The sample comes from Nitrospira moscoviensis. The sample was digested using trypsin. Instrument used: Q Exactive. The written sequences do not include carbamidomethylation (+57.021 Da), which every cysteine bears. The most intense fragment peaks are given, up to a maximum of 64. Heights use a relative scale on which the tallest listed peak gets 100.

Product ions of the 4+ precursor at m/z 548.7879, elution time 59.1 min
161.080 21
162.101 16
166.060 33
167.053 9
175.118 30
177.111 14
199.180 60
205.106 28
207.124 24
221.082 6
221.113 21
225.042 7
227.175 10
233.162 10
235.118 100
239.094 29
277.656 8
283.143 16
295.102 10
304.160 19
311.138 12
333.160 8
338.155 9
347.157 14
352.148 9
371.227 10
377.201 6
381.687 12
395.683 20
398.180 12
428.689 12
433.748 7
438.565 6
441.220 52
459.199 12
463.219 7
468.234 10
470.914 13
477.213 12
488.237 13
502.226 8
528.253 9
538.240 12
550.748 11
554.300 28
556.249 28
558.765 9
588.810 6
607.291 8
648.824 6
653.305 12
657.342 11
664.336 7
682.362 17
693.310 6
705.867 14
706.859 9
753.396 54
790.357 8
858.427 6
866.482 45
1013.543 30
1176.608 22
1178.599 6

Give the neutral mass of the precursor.
The calculation (m/z − 1.00728) × 4 returns 2191.122 Da.

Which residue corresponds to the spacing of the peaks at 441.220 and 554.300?
The step is 113.080; leucine or isoleucine (L/I) has residue mass 113.084 and matches it.

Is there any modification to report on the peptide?
No, none.

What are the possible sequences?
LLPHSAYPHYFLAQIHER, probability 0.99

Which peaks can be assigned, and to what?
235.118 is internal-PH | 199.180 is a2 | 753.396 is y6 | 441.220 is y3 | 866.482 is y7 | 175.118 is y1 | 1013.543 is y8 | 556.249 is internal-PHSAY | 554.300 is y4 | 207.124 is internal-PH-CO | 1176.608 is y9 | 221.113 is y3++ | 304.160 is y2 | 682.362 is y5 | 283.143 is internal-YF-CO | 705.867 is y11++ | 470.914 is y11+++ | 311.138 is internal-YF | 459.199 is internal-HSAY | 653.305 is internal-PHSAYP | 398.180 is internal-YPH | 657.342 is y10++ | 227.175 is b2 | 277.656 is y4++ | 433.748 is y7++ | 588.810 is y9++ | 648.824 is y10-NH3++ | 377.201 is y6++ | 438.565 is y10+++